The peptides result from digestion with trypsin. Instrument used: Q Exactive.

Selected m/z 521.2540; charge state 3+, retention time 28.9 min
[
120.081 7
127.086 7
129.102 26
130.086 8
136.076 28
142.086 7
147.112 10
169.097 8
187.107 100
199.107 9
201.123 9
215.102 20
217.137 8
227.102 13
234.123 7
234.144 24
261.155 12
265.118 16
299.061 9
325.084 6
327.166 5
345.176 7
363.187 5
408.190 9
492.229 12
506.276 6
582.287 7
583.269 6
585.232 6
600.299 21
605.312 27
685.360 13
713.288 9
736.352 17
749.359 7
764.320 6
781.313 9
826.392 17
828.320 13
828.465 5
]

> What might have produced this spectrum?
KVEQDPEMLEESK
Conf.: almost certain

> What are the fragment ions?
| m/z | ion |
|---|---|
| 147.112 | y1+ |
| 234.144 | y2+ |
| 363.187 | y3+ |
| 492.229 | y4+ |
| 605.312 | y5+ |
| 736.352 | y6+ |
| 600.299 | b5+ |
| 826.392 | b7+ |
| 129.102 | y1-H2O+ |
| 130.086 | y1-NH3+ |
| 345.176 | y3-H2O+ |
| 582.287 | b5-H2O+ |
| 583.269 | b5-NH3+ |